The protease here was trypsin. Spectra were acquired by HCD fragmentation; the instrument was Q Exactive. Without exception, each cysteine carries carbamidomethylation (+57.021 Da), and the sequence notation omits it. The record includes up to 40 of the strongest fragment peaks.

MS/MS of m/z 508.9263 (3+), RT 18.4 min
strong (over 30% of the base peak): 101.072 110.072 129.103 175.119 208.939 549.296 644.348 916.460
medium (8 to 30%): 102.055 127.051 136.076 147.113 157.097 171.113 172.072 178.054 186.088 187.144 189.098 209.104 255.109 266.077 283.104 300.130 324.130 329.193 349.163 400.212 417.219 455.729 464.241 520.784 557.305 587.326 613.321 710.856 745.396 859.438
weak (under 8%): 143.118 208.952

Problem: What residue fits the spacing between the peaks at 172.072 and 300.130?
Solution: gap=128.058; residue=glutamine (Q); residue mass=128.059

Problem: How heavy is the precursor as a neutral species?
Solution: By the relation M = (m/z − 1.00728) × 3, M is 1523.757 Da.

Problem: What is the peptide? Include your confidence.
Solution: NGQQGLQGEAGRPGR (99%)

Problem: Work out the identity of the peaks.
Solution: 101.072 = imm(Q) | 102.055 = imm(E) | 172.072 = b2+ | 175.119 = y1+ | 283.104 = b3-NH3+ | 300.130 = b3+ | 329.193 = y3+ | 400.212 = y8++ | 455.729 = y9-NH3++ | 464.241 = y9++ | 520.784 = y10++ | 549.296 = y11++ | 613.321 = y12++